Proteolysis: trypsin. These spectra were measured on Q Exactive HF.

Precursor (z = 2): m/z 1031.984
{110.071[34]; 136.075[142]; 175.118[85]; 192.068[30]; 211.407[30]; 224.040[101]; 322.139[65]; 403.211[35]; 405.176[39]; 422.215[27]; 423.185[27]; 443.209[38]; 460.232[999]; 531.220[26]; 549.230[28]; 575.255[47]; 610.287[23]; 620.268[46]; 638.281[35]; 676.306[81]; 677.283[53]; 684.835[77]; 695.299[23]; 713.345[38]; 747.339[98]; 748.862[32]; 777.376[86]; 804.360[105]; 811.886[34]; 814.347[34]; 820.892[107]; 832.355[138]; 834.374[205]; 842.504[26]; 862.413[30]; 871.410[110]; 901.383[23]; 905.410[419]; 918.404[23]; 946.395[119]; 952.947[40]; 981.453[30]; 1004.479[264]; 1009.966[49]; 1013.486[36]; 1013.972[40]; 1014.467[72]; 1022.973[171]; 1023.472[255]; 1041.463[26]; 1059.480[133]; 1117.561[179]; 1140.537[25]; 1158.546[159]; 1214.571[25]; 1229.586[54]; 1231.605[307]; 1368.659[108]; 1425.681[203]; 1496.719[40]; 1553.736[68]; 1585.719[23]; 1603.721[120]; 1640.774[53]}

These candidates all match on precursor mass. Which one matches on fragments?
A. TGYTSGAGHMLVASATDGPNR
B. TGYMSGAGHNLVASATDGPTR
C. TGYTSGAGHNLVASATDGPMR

Option C. b and y ions matched to peaks: 20 for A, 5 for B and 34 for C.

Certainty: confident, 99%
Peak annotations: 460.232 is y4, 905.410 is y9, 1231.605 is y12, 1004.479 is y10, 1023.472 is prec-17^2, 834.374 is y8, 1425.681 is y14, 1117.561 is y11, 1022.973 is prec-18^2, 1158.546 is b12, 136.075 is imm. Y, 832.355 is b9, 1059.480 is b11, 1603.721 is b17, 946.395 is b10, 871.410 is y18^2, 1368.659 is y13, 820.892 is y17^2, 804.360 is a9, 747.339 is y7, 777.376 is y16^2, 175.118 is y1, 676.306 is y6, 684.835 is y13^2, 1553.736 is y16, 322.139 is b3, 1229.586 is b13, 677.283 is b8-18, 1640.774 is y17, 575.255 is y5, 620.268 is b7-18, 1496.719 is y15, 952.947 is y19^2, 405.176 is b4-18, 443.209 is y4-17, 713.345 is y14^2, 403.211 is y3, 638.281 is b7, 811.886 is y17-18^2, 110.071 is imm. H, 814.347 is b9-18, 748.862 is y15^2, 862.413 is y18-18^2, 981.453 is y20^2, 549.230 is b6-18, 423.185 is b4, 422.215 is internal GHNL, 1041.463 is b11-18, 1140.537 is b12-18, 1214.571 is y12-17, 918.404 is a10, 1585.719 is b17-18, 695.299 is b8